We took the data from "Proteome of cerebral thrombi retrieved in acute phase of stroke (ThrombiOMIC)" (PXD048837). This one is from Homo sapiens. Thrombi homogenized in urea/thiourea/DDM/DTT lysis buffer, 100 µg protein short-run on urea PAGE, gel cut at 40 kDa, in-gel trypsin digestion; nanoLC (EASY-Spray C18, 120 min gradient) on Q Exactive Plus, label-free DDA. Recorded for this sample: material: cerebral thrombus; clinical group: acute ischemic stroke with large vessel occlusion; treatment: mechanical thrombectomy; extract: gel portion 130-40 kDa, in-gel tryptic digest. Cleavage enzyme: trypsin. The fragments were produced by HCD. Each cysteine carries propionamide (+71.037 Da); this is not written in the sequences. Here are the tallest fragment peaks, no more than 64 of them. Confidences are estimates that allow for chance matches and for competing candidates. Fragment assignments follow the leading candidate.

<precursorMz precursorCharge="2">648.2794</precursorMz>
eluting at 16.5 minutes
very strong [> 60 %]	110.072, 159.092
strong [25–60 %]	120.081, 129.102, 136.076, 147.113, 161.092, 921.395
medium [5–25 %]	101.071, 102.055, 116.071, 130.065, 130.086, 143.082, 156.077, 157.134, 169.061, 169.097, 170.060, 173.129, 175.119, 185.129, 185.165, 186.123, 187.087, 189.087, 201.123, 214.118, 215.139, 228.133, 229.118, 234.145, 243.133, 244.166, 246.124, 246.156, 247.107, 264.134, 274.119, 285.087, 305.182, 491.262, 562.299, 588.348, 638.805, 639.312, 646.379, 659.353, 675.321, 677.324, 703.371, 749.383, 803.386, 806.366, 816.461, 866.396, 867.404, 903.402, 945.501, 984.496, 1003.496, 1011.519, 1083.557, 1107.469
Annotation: 147.113 (y1); 234.145 (y2); 305.182 (y3); 491.262 (y4); 562.299 (y5); 677.324 (y6); 806.366 (y7); 921.395 (y8); 1107.469 (y9); 189.087 (b2); 129.102 (y1-H2O); 130.086 (y1-NH3); 161.092 (a2); 102.055 (imm. E); 159.092 (imm. W)
Peptide call: TSWDEDAWASK [secure, 99%]
Modifications: none | Molecular formula: C57H78N14O21 | Monoisotopic mass: 1294.5466 Da | Explained intensity: 35% | Cleavages seen: 9 of 10 | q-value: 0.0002 | From protein: Vinculin (VCL, P18206) | Organism: Homo sapiens | Neutral mass: 1294.544 Da